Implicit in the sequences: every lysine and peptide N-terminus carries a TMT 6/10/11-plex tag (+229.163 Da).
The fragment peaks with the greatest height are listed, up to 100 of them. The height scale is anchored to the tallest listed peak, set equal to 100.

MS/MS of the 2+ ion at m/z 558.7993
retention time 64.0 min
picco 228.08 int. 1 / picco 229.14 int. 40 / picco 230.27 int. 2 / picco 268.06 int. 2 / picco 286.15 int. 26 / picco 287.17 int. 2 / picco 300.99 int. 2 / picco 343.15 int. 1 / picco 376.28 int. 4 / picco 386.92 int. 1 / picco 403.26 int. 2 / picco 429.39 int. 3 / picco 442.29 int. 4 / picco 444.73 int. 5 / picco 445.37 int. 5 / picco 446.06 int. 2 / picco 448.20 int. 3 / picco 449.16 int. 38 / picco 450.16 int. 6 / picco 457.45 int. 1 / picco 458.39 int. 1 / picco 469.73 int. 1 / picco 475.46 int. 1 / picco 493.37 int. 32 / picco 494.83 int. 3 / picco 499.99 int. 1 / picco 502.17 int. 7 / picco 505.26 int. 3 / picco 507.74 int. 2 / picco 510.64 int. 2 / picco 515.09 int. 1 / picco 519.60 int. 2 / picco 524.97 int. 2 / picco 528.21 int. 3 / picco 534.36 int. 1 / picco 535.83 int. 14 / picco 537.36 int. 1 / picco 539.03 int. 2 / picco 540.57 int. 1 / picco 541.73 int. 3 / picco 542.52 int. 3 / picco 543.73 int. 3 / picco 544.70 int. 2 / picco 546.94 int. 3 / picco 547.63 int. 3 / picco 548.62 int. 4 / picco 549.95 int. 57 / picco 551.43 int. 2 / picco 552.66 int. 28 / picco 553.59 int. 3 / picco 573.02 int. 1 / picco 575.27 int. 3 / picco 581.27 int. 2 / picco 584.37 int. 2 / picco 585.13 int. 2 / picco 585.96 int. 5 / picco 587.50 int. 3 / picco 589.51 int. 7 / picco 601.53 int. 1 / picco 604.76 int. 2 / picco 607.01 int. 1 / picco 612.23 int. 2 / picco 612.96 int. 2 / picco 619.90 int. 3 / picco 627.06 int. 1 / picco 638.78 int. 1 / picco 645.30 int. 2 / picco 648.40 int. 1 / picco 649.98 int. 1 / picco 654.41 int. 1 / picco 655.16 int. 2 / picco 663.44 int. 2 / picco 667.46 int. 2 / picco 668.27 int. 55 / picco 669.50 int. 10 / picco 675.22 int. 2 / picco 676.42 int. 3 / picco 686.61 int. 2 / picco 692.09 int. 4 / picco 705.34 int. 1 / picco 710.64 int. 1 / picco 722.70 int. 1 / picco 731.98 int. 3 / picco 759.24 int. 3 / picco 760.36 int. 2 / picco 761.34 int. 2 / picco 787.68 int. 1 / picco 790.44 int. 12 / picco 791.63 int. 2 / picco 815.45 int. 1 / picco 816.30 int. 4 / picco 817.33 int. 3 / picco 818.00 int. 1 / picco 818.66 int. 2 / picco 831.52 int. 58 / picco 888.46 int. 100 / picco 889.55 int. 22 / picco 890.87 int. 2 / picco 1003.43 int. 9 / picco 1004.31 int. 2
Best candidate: AFGYYGPL
Est. probability: 0.99
Molecular formula: C53[13C]4H78N9[15N]O13; Theoretical neutral mass: 1115.5854 Da; Error: -1.2 ppm; Measured neutral mass: 1115.584 Da; Cleavage: one end was not made by the enzyme; Order taken from the database: P7-L8
Assignments:
  229.14 y2
  286.15 y3
  448.20 b2
  449.16 y4
  450.16 y4 isotope
  505.26 b3
  549.95 p-H2O++
  668.27 b4
  816.30 y7
  817.33 y7 isotope
  831.52 b5
  888.46 b6
  889.55 b6 isotope

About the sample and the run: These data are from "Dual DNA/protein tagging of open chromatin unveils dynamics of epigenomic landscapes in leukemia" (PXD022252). Organism of origin: Homo sapiens. The study introduces iDAPT, a combined transposase/peroxidase method that tags DNA and proteins at accessible chromatin, and uses iDAPT-MS to identify proteins bound to open chromatin. It was applied to human leukemia cell lines, including granulocytic differentiation of acute promyelocytic leukemia cells. Conditions are multiplexed by TMT labelling within each run. The protease used was trypsin. Instrument = LTQ Orbitrap; fragmentation = CID. Fragment m/z values are accurate only to about 0.5.